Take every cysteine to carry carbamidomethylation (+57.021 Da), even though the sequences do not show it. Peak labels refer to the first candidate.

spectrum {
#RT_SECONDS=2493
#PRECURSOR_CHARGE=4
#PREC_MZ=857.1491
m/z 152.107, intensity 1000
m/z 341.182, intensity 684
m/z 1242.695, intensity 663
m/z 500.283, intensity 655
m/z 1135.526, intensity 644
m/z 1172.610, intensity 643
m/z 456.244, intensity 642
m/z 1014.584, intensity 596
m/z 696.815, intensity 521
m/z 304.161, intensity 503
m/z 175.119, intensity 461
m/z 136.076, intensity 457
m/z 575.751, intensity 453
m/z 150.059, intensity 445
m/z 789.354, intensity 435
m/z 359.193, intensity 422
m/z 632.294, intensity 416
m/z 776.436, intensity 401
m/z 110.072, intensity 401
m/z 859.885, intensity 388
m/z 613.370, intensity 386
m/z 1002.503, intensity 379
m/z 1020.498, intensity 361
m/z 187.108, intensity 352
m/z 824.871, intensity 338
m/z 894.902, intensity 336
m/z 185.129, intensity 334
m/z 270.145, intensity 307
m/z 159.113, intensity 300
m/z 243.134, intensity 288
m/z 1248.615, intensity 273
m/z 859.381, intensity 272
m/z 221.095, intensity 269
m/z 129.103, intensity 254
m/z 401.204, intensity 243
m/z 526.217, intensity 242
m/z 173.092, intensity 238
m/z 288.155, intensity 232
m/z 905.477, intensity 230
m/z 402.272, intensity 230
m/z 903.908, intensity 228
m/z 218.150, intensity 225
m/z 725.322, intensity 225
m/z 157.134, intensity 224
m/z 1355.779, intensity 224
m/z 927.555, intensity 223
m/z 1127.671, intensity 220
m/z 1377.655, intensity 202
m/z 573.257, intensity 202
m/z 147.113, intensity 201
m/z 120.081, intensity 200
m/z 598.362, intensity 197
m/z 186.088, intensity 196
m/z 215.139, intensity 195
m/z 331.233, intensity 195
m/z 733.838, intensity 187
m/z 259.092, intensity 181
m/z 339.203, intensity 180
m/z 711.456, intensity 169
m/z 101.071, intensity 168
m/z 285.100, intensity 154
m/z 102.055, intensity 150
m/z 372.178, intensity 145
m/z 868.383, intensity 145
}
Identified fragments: y1 +R 175.12; y2 +E 304.16; y3 +K(cr) 500.28; y4 +L 613.37; y5 +Y 776.44; y6 +E 905.48; y7 +D 1020.50; y8 +D 1135.53; y9 +L 1248.62; y10 +E 1377.66; b2 +HM(ox) 285.10; b10++ 526.22; b11++ +V 575.75; b12++ +I 632.29; b13++ +E 696.82; b14++ +G 725.32; b15++ +Q 789.35; b16++ +A 824.87; b17++ +S 868.38; b18++ +A 903.91; b17-H2O++ 859.38; b17-NH3++ 859.89; b18-H2O++ 894.90; AL-CO internal 157.13; TA internal 173.09; AL internal 185.13; GQ internal 186.09; IE-CO internal 215.14; IE internal 243.13; EE internal 259.09; LEE internal 372.18; SALE internal 401.20; Imm-Q 101.07; Imm-E 102.06; Imm-H 110.07; Imm-Y 136.08
Call: HM(ox)TADAAAHEVIEGQASALEELDDEYLK(cr)ER
Probability: 99%
Error: -1.6 ppm
Measured neutral mass: 3424.567 Da
Stretches of unproven order: H1-M2, T3-E10, L19-E20

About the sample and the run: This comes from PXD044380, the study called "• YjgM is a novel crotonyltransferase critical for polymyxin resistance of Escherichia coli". Derived from Escherichia coli. The study asks whether lysine crotonylation occurs in Escherichia coli and how the crotonyltransferase YjgM affects polymyxin resistance through crotonylation of PmrA. Crotonylated peptides were enriched from whole-cell protein digests and analysed by LC-MS/MS. Only one wild-type run is deposited here. Sample conditions: material: whole-cell protein; genotype: wild type; extract: crotonyl-lysine peptide enrichment. Cleavage enzyme: trypsin. Spectra were recorded on Q Exactive using HCD fragmentation.